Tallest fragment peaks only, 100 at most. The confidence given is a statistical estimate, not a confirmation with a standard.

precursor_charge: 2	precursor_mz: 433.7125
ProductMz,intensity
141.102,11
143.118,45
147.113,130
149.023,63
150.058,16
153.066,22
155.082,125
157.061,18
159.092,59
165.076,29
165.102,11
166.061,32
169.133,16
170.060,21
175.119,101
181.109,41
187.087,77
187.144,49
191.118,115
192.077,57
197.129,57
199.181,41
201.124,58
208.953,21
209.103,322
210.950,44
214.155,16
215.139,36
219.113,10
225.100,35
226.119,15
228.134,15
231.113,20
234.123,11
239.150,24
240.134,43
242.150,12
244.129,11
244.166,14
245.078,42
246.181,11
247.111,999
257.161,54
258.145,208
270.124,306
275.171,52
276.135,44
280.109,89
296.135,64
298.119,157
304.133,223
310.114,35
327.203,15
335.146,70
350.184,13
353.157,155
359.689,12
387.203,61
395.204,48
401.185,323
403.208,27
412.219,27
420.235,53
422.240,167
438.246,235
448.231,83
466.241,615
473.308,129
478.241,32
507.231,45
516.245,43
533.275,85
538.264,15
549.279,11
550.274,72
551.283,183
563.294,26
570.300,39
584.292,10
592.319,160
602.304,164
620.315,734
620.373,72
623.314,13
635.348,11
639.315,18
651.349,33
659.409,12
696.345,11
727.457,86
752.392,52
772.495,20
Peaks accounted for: 150.058 (y1); 247.111 (y2); 304.133 (y3); 401.185 (y4); 209.103 (b2); 296.135 (b3); 353.157 (b4); 466.241 (b5); 563.294 (b6); 620.315 (b7); 335.146 (b4-H2O); 448.231 (b5-H2O); 602.304 (b7-H2O); 350.184 (b8-H2O^2+); 181.109 (a2); 438.246 (a5); 592.319 (a7); 155.082 (int(PG)); 225.100 (int(HS)); 240.134 (int(SGL-H2O)); 258.145 (int(SGL)); 395.204 (int(HSGL))
Shortlist:
#1 AHSGLPGPM | 0.99
Monoisotopic mass: 865.4116 Da; Precursor error: -1.4 ppm; Explained intensity: 58%; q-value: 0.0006

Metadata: Source organism: Mus musculus. Experimental condition: material: RNA pull-down eluate from differentiated neuronal cell lysate; extract: desthiobiotinylated RNA affinity purification. The protein sample was treated with trypsin for digestion. Measurements were performed with Q Exactive HF as the instrument. Fragment peaks have been charge-reduced to 1+ wherever their charge could be determined.